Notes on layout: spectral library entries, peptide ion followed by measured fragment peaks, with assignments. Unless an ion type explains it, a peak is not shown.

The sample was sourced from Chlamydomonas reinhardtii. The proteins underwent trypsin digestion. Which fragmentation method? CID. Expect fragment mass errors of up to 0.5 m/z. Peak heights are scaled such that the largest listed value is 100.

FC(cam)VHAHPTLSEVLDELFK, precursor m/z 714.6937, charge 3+
> 308.3, 20.1 (b5++ or b2)
> 475.9, 24.8 (b8++)
> 532.6, 23.2 (b9++)
> 536.6, 32.6 (b14+++ or y4)
> 544.4, 15.3 (b4)
> 566.9, 21.7 (b10-H2O++)
> 575.9, 16.9 (b10++)
> 615.5, 22.5 (b5)
> 640.7, 98.0 (b11++)
> 651.5, 52.0 (y5)
> 652.5, 14.6 (y5 13C)
> 681.1, 19.6 (b12-H2O++)
> 687.0, 21.9 (y12-H2O++)
> 689.9, 46.6 (b12++)
> 696.0, 68.7 (y12++)
> 746.6, 30.5 (b13++)
> 752.5, 100.0 (b6)
> 753.4, 33.2 (b6 13C)
> 755.7, 14.9 (y13-H2O++)
> 764.5, 98.8 (y6)
> 765.5, 30.8 (y6 13C)
> 795.2, 20.6 (b14-H2O++)
> 804.2, 31.6 (b14++)
> 863.6, 70.0 (y7)
> 864.6, 27.9 (y7 13C)
> 868.5, 49.1 (b15++ or y15++)
> 909.0, 19.0 (y16-H2O++)
> 918.0, 85.5 (y16++)
> 924.9, 15.1 (b16++)
> 992.6, 41.4 (y8)
> 998.4, 33.3 (y17++)
> 1079.6, 82.6 (y9)
> 1080.6, 37.0 (y9 13C)
> 1192.7, 37.1 (y10)
> 1193.7, 22.2 (y10 13C)
> 1390.8, 17.3 (y12)
Chance of being right: 99%

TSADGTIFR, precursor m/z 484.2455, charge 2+
> 161.2, 6.3 (a2)
> 171.1, 4.9 (b2-H2O)
> 189.1, 16.9 (b2)
> 242.2, 10.8 (b3-H2O)
> 322.3, 11.9 (y2)
> 375.2, 16.5 (b4)
> 435.3, 16.1 (y3)
> 436.4, 3.8 (y3 13C)
> 475.1, 100.0 (parent-H2O++)
> 515.2, 4.0 (b6-H2O)
> 536.3, 9.1 (y4)
> 593.3, 36.1 (y5)
> 594.4, 11.8 (y5 13C)
> 628.4, 6.2 (b7-H2O)
> 690.4, 3.7 (y6-H2O)
> 708.3, 40.5 (y6)
> 709.4, 16.0 (y6 13C)
> 761.4, 6.9 (y7-H2O)
> 779.4, 91.2 (y7)
> 780.4, 38.6 (y7 13C)
Chance of being right: 99%

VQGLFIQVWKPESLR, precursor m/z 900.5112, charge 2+
> 375.2, 9.2 (y3)
> 601.3, 100.0 (y5)
> 602.3, 16.0 (y5 13C)
> 658.4, 11.6 (b6)
> 729.4, 55.8 (y6)
> 730.4, 12.5 (y6 13C)
> 758.7, 10.6 (y12++)
> 769.4, 9.2 (b7-NH3)
> 786.7, 30.5 (y13++)
> 857.6, 7.6 (a8)
> 885.6, 20.8 (b8)
> 915.5, 75.8 (y7)
> 916.5, 19.3 (y7 13C)
> 1014.6, 35.8 (y8)
> 1015.6, 16.3 (y8 13C)
> 1071.6, 23.4 (b9)
> 1072.7, 8.8 (b9 13C)
> 1125.6, 10.2 (y9-NH3)
> 1142.7, 66.3 (y9)
> 1143.7, 26.6 (y9 13C)
> 1199.7, 12.1 (b10)
> 1255.7, 36.2 (y10)
> 1256.8, 16.0 (y10 13C)
> 1402.8, 23.6 (y11)
> 1403.9, 15.4 (y11 13C)
> 1555.9, 24.9 (y13-NH3)
> 1556.9, 15.1 (y13-NH3 13C)
> 1572.9, 12.6 (y13)
> 1625.8, 11.5 (b14)
Chance of being right: 99%